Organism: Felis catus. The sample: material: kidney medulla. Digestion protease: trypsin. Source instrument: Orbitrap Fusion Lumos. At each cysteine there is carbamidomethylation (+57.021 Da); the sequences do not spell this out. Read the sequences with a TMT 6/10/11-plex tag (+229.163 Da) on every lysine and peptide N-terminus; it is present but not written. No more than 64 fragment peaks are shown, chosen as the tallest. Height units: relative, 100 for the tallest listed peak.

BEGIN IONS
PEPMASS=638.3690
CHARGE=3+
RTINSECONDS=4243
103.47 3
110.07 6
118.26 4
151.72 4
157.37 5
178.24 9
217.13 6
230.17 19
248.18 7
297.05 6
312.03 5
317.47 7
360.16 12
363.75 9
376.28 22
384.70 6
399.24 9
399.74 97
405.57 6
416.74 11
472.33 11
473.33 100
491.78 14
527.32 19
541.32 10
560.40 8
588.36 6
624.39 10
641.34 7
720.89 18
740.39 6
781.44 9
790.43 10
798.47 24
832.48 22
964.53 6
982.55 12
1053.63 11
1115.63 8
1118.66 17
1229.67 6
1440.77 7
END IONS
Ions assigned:
376.28: y1
473.33: y2
588.36: y3
832.48: y5
416.74: y5^2+
1115.63: y8
798.47: b5
399.74: b5^2+
982.55: b7
491.78: b7^2+
541.32: b8^2+
1440.77: b11
720.89: b11^2+
781.44: b5-NH3
360.16: int(PFD)
230.17: cleaved tag
Putative peptide: SRPIDPSVPFDPK
Posterior probability: 99%
Modified residues: only the fixed ones
Calculated mass: 1912.0824 Da
Error: +1.5 ppm
Bonds covered: 6 of 12
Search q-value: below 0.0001
Protein match: NADPH:adrenodoxin oxidoreductase, mitochondrial (FDXR, A0ABI8AL56)
Residues: 387-399
Taxon: Felis catus
Precursor neutral mass: 1912.085 Da